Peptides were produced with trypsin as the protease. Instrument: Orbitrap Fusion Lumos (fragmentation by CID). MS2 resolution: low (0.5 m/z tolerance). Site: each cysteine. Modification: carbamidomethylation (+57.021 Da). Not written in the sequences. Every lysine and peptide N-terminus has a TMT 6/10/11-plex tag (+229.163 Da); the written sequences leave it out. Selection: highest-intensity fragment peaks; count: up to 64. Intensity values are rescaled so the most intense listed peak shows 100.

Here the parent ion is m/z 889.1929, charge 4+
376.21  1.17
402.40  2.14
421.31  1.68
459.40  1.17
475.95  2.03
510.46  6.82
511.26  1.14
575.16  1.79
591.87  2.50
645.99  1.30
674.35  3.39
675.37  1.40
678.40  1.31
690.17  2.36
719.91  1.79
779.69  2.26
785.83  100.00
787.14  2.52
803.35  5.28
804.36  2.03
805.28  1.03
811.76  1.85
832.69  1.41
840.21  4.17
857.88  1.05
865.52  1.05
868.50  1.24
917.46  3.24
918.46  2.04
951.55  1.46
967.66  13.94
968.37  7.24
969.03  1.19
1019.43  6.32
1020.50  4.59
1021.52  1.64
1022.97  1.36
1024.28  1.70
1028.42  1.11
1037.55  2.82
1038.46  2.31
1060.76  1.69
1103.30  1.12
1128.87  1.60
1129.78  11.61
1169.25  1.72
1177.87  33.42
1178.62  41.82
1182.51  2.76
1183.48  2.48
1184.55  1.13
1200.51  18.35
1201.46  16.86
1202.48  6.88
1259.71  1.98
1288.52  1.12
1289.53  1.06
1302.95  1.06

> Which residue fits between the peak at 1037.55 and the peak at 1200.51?
For a gap of 162.96, the match is tyrosine (Y), with residue mass 163.06.

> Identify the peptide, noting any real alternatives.
  GCQVEFSYPPLIPGDGHDSHTLPEEWK (0.99)

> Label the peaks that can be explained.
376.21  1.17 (?)
402.40  2.14 (?)
421.31  1.68 (?)
459.40  1.17 (?)
475.95  2.03 (?)
510.46  6.82 (?)
511.26  1.14 (?)
575.16  1.79 (?)
591.87  2.50 (?)
645.99  1.30 (?)
674.35  3.39 (?)
675.37  1.40 (?)
678.40  1.31 (?)
690.17  2.36 (?)
719.91  1.79 (?)
779.69  2.26 (?)
785.83  100.00 (y19^3)
787.14  2.52 (?)
803.35  5.28 (?)
804.36  2.03 (?)
805.28  1.03 (?)
811.76  1.85 (?)
832.69  1.41 (?)
840.21  4.17 (?)
857.88  1.05 (?)
865.52  1.05 (?)
868.50  1.24 (?)
917.46  3.24 (y5)
918.46  2.04 (y5 13C)
951.55  1.46 (?)
967.66  13.94 (y15^2)
968.37  7.24 (?)
969.03  1.19 (?)
1019.43  6.32 (b7-H2O)
1020.50  4.59 (?)
1021.52  1.64 (?)
1022.97  1.36 (?)
1024.28  1.70 (?)
1028.42  1.11 (?)
1037.55  2.82 (b7)
1038.46  2.31 (b7 13C)
1060.76  1.69 (?)
1103.30  1.12 (?)
1128.87  1.60 (?)
1129.78  11.61 (?)
1169.25  1.72 (?)
1177.87  33.42 (y19^2)
1178.62  41.82 (?)
1182.51  2.76 (b8-H2O)
1183.48  2.48 (?)
1184.55  1.13 (?)
1200.51  18.35 (b8)
1201.46  16.86 (b8 13C)
1202.48  6.88 (?)
1259.71  1.98 (?)
1288.52  1.12 (?)
1289.53  1.06 (?)
1302.95  1.06 (?)

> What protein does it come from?
Late secretory pathway protein AVL9 homolog (AVL9, Q8NBF6), residues 29 to 55.

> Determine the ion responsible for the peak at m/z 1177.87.
The peak at m/z 1177.87 is assigned to y19^2, which represents the last 19 residues (PPLIPGDGHDSHTLPEEWK), charge 2+.

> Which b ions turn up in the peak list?
b7 and b8.

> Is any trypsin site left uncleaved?
Zero missed sites.